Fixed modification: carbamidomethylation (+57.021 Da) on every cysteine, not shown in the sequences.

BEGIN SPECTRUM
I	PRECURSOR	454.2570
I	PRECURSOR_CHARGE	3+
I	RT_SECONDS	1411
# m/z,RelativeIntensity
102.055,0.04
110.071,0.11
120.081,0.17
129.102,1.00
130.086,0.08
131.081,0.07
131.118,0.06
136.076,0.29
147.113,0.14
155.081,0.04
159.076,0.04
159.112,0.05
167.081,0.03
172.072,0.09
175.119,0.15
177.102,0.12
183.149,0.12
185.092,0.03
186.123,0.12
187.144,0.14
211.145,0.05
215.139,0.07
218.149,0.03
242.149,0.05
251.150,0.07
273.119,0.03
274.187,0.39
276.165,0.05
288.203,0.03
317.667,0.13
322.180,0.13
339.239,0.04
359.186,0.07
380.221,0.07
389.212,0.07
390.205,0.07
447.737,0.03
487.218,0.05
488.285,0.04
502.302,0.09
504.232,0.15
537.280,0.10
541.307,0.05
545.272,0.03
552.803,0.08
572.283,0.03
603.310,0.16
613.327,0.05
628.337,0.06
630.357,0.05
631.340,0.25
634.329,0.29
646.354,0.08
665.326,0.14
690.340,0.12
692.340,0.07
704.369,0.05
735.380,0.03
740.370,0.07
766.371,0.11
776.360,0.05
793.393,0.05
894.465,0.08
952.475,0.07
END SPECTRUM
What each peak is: 175.119 y(1), 274.187 y(2), 389.212 y(3), 488.285 y(4), 603.310 y(5), 766.371 y(6), 894.465 y(7), 447.737 y(7)²⁺, 552.803 y(9)²⁺, 120.081 b(3)-H2O²⁺, 339.239 int KPI, 502.302 int PIKY, 136.076 Imm-Y
Candidates, best first:
#1 AGKPIKYDVDVR (near certain)
PTMs: none; Elemental formula: C61H101N17O18; Error: -1.4 ppm; Intensity explained: 25%; Order not fixed by the main ion series: A1-K3, P4-I5
Another precursor seems to contribute: GNTPFNTR [z=2] - 172.072 b(2), 273.119 b(3), 276.165 y(2), 537.280 y(4), 634.329 y(5), 735.380 y(6)

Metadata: The sample is from Nasonia vitripennis. Proteins were proteolysed with trypsin. The mass spectrometer used for acquisition was Q Exactive HF.